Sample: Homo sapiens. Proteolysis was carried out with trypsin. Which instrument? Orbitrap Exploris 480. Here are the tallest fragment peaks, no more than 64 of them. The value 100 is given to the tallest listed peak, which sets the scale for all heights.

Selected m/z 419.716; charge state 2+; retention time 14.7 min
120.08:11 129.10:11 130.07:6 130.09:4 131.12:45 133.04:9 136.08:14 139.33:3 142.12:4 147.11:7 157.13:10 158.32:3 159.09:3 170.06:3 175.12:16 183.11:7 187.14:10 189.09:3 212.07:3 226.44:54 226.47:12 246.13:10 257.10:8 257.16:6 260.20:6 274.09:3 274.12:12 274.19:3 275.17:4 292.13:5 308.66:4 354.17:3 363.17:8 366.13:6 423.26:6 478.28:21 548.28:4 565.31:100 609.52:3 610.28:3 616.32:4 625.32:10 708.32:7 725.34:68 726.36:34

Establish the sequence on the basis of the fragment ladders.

In neutral form, the 2+ precursor at m/z 419.716 has a mass of 837.417 Da.

y series | from C-terminus | start H2O + H+ (19.018):
y1 175.12: +156.10 = R
y2 274.19: +99.07 = V
y4 478.28: +204.09 = a gap (could be F + G, in either order)
y5 565.31: +87.03 = S
y6 725.34: +160.03 = C(+57.02)
Interval from the last y ion to the full peptide (MH+): 113.08 = L/I

Combined: LC(cam)S[204.09]VR. These steps give only the mass of each gap. Read L as L or I.

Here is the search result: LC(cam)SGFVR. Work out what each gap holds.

204.09 Da is GF, whose residues add up to 204.090.
Its calculated mass is 837.417 Da, and the precursor gives 837.417.

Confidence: probable
Annotation: 120.08 -> imm F, 133.04 -> imm C(cam), 175.12 -> y(1)+, 246.13 -> a(2)+, 257.16 -> y(2)-NH3+, 274.12 -> b(2)+, 274.19 -> y(2)+, 292.13 -> int(SGF), 354.17 -> y(6)-H2O++, 363.17 -> y(6)++, 478.28 -> y(4)+, 548.28 -> y(5)-NH3+, 565.31 -> y(5)+, 708.32 -> y(6)-NH3+, 725.34 -> y(6)+